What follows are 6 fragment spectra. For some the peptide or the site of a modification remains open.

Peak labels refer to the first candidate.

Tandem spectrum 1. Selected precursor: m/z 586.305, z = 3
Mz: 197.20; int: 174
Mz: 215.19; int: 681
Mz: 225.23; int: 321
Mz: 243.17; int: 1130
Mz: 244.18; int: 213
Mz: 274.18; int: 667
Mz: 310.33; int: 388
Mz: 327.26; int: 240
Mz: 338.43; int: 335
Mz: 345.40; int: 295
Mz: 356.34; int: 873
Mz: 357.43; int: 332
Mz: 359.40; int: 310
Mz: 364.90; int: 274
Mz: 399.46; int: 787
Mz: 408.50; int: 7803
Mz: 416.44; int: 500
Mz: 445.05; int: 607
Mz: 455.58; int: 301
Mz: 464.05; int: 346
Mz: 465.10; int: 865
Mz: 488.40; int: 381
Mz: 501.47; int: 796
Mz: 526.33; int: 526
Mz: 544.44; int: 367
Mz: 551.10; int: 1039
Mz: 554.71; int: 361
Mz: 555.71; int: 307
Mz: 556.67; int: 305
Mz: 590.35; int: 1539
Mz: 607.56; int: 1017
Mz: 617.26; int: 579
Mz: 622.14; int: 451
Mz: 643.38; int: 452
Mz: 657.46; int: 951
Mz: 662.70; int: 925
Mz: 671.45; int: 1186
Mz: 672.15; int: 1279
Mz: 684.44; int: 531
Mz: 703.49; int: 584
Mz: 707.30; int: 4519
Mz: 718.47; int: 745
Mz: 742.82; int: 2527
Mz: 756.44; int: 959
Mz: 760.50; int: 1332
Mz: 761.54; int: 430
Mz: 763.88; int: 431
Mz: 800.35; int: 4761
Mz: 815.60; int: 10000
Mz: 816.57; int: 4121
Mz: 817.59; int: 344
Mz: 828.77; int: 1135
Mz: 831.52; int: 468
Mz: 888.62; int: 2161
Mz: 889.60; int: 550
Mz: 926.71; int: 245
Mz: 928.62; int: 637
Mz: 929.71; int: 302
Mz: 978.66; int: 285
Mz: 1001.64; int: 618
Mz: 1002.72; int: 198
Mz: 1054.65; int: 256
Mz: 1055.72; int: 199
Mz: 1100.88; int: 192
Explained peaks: no assignments
Best hit: unassigned

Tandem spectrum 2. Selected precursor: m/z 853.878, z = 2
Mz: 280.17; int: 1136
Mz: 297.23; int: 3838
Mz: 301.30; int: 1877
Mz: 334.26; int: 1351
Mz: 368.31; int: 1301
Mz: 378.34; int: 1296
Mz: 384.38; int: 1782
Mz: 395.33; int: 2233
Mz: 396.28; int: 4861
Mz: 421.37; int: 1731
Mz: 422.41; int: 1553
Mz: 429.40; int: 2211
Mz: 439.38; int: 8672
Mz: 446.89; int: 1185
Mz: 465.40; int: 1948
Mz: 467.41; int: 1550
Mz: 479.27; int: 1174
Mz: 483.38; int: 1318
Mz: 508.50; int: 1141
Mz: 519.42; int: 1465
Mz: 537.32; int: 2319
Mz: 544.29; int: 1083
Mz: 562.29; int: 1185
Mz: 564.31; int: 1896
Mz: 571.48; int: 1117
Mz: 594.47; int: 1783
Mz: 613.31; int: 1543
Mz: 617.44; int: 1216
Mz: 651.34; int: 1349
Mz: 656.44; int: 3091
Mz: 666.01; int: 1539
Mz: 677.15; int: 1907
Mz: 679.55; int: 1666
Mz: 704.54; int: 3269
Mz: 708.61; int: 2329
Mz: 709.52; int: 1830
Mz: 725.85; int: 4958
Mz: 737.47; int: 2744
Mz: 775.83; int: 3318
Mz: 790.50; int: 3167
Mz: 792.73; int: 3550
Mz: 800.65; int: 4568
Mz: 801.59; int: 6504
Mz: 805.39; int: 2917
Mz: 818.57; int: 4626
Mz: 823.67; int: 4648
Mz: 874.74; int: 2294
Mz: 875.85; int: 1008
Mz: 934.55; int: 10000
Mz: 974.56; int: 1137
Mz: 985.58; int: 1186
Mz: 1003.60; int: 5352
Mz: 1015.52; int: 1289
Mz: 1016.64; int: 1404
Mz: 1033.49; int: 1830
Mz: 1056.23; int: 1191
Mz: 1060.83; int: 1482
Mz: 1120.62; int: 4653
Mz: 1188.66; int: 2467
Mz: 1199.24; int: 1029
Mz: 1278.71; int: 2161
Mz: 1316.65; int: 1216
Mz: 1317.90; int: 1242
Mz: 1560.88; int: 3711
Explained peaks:
- 519.42: y4
- 704.54: y6 +GQ
- 934.55: y8 +TE
- 1033.49: y9 +V
- 1120.62: y10 +S
- 1278.71: y12 +SA
- 429.40: b5
- 1003.60: b11
- 1188.66: b13 +GQ
- 1316.65: b14 +Q
- 1560.88: b16 +N(deam)E
- 656.44: b8-H2O
- 985.58: b11-H2O
Best hit: GQGSVSASVTEGQQN(deam)EQ
Estimated probability: 85%
Lower-ranked matches: GQGSVSASVTEGQQ(deam)NEQ 5%

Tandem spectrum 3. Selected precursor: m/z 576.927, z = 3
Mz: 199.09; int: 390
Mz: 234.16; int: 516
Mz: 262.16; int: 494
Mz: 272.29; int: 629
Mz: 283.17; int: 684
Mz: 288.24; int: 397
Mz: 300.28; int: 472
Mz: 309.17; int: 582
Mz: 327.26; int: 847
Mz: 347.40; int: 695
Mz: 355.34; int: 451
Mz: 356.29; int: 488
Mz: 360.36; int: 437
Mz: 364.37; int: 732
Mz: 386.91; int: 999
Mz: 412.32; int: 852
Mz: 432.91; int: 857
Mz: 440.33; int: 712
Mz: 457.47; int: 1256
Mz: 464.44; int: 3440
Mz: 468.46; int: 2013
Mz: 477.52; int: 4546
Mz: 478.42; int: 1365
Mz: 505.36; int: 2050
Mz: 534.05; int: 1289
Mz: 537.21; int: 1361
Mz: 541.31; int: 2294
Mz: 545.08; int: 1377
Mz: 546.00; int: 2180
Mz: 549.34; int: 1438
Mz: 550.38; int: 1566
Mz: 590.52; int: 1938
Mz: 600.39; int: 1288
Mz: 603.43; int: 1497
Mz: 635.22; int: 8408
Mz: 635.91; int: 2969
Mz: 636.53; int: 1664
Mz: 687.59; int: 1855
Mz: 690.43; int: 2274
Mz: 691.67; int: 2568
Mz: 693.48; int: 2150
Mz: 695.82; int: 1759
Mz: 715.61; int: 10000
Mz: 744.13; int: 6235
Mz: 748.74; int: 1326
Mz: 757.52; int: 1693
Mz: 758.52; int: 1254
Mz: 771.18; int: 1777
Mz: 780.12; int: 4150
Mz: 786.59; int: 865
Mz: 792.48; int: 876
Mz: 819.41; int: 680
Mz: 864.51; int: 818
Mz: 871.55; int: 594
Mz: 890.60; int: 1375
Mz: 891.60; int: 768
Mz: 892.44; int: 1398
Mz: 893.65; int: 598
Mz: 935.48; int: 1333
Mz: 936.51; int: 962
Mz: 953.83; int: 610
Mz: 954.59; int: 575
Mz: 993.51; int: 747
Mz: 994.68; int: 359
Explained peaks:
- 600.39: y5
- 892.44: y7 +YE
- 993.51: y8 +T
- 590.52: y9++ +W
- 715.61: y11++ +SY
- 477.52: y11+++
- 780.12: y12++ +E
- 300.28: b2 +(cam)-IE
- 550.38: b4 +SY
- 356.29: y6-H2O++
- 819.41: b6-H2O
- 272.29: a2
- 994.68: y8 M+1
Best hit: (cam)-IESYWTYEVC(cam)HGK
Estimated probability: 65%
Lower-ranked matches: IE(cam)SYWTYEVC(cam)HGK 20%

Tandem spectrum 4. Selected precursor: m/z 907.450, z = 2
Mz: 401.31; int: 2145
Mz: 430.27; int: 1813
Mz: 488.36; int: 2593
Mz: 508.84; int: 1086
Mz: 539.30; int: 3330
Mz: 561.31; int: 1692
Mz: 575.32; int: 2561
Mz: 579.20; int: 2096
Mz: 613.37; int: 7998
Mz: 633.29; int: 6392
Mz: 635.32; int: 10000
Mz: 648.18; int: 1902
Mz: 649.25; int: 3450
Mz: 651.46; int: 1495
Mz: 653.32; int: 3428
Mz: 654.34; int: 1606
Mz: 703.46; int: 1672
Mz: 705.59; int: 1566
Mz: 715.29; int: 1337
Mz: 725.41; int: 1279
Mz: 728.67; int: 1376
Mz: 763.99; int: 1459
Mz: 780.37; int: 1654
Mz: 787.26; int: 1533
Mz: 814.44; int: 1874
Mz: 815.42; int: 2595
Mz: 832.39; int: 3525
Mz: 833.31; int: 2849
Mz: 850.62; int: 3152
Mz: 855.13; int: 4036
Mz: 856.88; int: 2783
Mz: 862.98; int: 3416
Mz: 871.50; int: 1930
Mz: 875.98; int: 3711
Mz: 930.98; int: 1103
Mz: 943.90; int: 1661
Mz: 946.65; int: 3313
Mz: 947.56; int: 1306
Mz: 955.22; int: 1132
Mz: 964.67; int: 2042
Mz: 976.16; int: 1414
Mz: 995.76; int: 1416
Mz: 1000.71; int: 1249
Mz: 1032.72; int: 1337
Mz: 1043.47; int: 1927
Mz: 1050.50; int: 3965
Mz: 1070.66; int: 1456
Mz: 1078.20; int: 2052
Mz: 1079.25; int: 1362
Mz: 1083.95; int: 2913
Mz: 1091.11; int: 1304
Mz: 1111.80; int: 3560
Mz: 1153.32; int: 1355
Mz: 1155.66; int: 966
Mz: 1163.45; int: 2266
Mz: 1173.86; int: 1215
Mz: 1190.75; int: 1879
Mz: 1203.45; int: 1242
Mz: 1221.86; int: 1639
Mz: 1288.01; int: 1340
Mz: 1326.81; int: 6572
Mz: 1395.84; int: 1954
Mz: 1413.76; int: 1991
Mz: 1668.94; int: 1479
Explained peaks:
- 401.31: y3 +PER
- 488.36: y4 +S
- 575.32: y5 +S
- 703.46: y6 +Q
- 850.62: y7 +F
- 1050.50: y9 +SI
- 1163.45: y10 +L
- 651.46: b6
- 964.67: b9 +LSI
- 1111.80: b10 +F
- 1326.81: b12 +QS
- 1413.76: b13 +S
- 633.29: b6-H2O
- 1395.84: b13-H2O
- 946.65: b9-H2O or y8-NH3
Best hit: (fo)-SFSSTLLSIFQSSPER
Estimated probability: 35%
Lower-ranked matches: n/a

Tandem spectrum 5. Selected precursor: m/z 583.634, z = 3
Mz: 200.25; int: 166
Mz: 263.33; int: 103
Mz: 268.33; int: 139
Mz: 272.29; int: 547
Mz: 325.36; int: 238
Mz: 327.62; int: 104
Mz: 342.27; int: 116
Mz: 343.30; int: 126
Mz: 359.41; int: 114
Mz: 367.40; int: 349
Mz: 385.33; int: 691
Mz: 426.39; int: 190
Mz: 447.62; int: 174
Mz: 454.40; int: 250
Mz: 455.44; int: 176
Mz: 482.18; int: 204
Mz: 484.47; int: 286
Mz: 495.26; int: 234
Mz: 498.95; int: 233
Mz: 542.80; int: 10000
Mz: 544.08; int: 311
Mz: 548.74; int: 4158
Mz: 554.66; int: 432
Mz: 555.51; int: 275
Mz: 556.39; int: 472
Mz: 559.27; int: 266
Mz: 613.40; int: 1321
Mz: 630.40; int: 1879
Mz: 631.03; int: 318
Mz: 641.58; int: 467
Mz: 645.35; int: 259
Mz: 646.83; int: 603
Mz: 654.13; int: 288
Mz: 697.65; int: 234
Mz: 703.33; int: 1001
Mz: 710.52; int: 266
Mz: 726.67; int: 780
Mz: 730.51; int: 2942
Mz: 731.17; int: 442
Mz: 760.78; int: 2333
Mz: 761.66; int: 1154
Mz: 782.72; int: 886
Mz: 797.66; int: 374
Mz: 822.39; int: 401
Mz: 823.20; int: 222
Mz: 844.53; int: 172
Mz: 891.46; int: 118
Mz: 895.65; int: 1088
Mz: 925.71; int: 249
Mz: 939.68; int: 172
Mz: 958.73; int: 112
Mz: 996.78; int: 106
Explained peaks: no assignments
Best hit: none found

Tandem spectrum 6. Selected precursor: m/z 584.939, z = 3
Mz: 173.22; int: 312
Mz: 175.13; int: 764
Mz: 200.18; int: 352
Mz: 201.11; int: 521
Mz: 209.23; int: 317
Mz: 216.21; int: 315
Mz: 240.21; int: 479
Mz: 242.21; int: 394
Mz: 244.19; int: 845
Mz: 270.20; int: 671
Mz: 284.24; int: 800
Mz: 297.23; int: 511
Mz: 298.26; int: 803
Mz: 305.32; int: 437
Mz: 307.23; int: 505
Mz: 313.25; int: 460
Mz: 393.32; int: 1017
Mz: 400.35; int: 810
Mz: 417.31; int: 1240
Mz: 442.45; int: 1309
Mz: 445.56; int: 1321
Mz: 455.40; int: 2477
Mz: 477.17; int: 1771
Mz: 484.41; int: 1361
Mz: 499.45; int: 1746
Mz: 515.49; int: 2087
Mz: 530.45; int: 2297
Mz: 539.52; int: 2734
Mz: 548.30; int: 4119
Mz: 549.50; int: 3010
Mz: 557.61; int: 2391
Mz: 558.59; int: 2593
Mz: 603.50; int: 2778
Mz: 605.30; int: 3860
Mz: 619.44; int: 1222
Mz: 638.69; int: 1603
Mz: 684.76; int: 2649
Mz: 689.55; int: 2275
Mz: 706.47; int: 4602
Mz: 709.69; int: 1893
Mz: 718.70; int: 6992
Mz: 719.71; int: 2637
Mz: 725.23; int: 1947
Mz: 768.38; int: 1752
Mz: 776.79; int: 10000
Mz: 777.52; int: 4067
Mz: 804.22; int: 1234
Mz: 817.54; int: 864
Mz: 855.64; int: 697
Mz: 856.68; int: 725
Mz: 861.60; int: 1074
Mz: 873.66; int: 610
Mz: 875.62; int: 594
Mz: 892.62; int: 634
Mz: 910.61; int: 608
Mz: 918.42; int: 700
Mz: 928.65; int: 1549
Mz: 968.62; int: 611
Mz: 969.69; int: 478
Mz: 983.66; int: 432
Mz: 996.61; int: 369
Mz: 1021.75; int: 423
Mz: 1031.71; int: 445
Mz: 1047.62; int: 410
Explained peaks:
- 477.17: y4
- 548.30: y5 +A
- 619.44: y6 +A
- 706.47: y7 +S
- 918.42: b8
- 1047.62: b9 +E
- 603.50: b11++ +SA
- 638.69: b12++ +A
- 689.55: b13++ +T
- 804.22: b15++ +QT
- 242.21: b2-H2O
- 515.49: b9-H2O++
Best hit: (cam)-SDKGTEGWESAATQTK
Estimated probability: 25%
Lower-ranked matches: SDKGTE(cam)GWESAATQTK 20%; SD(cam)KGTEGWESAATQTK 10%; SDKGTEGWE(cam)SAATQTK 10%

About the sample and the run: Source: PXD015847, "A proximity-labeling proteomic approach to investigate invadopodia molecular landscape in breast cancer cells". The specimen is from Homo sapiens. BioID proximity biotinylation was used to map the in-cell neighbours of the invadopodia protein Tks5 in MDA-MB-231 breast cancer cells seeded on gelatin. Biotinylated proteins captured from cells expressing full-length Tks5-BirA*, PX-domain-deleted Tks5-BirA* (short form, not localized to invadopodia) or BirA* alone were compared by label-free quantification, with biological duplicates each injected three times. Proteolysis: trypsin. The instrument used was LTQ Orbitrap Velos. MS2 resolution: low (0.5 m/z tolerance).